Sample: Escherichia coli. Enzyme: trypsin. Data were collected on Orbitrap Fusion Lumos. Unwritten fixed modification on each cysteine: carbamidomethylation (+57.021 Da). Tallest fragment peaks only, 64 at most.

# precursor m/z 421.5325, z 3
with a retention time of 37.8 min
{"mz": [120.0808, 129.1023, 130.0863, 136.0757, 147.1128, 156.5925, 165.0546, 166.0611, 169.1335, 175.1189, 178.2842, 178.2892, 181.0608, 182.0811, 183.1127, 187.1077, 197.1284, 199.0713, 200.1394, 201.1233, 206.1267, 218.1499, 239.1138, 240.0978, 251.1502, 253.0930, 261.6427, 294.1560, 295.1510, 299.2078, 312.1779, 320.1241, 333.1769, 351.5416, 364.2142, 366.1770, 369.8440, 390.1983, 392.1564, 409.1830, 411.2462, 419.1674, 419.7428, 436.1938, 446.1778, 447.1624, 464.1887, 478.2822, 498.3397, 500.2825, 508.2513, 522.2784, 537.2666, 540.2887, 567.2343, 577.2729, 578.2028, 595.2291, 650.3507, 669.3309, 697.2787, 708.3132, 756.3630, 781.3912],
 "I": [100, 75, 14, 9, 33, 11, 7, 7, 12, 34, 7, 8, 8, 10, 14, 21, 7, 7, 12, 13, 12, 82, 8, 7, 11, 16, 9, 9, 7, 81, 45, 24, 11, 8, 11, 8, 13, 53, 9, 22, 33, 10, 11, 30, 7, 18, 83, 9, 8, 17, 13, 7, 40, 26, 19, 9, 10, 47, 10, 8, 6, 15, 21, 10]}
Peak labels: 120.0808 is Imm-F, 129.1023 is y1-18, 130.0863 is y1-17, 147.1128 is y1, 200.1394 is y2-18, 201.1233 is y2-17, 218.1499 is y2, 320.1241 is internal FGD, 333.1769 is y3, 390.1983 is y4, 464.1887 is b4-18, 537.2666 is y5, 595.2291 is b5-18, 650.3507 is y6, 708.3132 is b6-18, 781.3912 is y7
Potential peptides:
  ENTHMLFGDAK, 0.99
Precursor mass error: -0.4 ppm
Share of listed intensity explained: 47%
Backbone bonds with an ion: 7 of 10
Source protein: NAD(P) transhydrogenase subunit beta (pntB, P0AB69)
Taxon: Escherichia coli
Precursor neutral mass: 1261.576 Da